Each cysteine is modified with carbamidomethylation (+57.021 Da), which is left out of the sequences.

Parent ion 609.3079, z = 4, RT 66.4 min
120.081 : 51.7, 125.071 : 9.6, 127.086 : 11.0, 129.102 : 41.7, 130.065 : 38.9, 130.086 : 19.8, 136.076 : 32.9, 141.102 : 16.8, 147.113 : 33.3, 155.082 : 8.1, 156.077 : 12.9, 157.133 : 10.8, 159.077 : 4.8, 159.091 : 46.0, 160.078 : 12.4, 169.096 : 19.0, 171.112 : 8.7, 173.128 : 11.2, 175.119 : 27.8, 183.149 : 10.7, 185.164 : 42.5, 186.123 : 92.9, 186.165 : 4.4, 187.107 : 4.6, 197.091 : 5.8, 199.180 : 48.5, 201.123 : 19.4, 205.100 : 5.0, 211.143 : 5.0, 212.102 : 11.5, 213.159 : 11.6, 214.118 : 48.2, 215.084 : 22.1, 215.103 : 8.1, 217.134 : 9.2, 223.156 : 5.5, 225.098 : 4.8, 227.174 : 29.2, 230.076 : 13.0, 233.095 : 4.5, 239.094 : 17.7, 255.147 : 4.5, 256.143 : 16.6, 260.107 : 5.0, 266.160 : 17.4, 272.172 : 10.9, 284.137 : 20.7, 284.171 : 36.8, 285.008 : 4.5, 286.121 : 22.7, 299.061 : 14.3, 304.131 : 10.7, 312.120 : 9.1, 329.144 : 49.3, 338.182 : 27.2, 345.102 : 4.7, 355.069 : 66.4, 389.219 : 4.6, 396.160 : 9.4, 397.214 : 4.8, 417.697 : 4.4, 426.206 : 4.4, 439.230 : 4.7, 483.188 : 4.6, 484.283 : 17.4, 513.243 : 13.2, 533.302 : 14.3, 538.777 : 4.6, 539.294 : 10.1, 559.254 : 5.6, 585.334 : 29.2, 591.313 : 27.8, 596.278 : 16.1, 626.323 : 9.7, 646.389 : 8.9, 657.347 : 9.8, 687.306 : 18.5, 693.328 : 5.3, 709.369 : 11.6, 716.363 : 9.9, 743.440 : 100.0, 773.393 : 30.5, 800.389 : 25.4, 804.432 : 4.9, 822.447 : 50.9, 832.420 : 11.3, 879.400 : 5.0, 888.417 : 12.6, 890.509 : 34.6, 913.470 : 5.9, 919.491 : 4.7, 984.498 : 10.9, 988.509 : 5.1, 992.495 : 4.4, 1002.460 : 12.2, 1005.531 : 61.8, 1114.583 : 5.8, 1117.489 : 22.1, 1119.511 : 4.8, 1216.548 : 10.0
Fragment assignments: 147.113: y1 | 284.171: y2 | 484.283: y4 | 585.334: y5 | 716.363: y6 | 773.393: y7 | 888.417: y8 | 1002.460: y9 | 1117.489: y10 | 559.254: y10(2+) | 1216.548: y11 | 227.174: b2 | 822.447: b8 | 919.491: b9 | 129.102: y1-18 | 130.086: y1-17 | 266.160: y2-18 | 804.432: b8-18 | 199.180: a2 | 329.144: internal VDN | 338.182: internal LSH | 345.102: internal DND | 396.160: internal HGSN | 439.230: internal TSLH | 159.091: immonium W
Shortlist:
  LLLSHGSNPWLVDNDGMTSLHK: 0.99
Mods: none | Formula: C107H168N30O33S | Precursor error: -3.5 ppm | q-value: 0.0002 | Protein: Ankyrin repeat domain-containing protein 39 (Ankrd39, Q9D2X0) | Protein positions: 115-136 | Organism: Mus musculus | Neutral mass: 2433.202 Da | Stretches of unproven order: L3-N8, W10-L11, S19-L20

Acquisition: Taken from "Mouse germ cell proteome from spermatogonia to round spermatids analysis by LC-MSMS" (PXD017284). Sample: Mus musculus. Experimental condition: material: male germ cells; fraction: fraction 4. Digestion enzyme: trypsin. Recorded with HCD fragmentation (instrument: Q Exactive HF).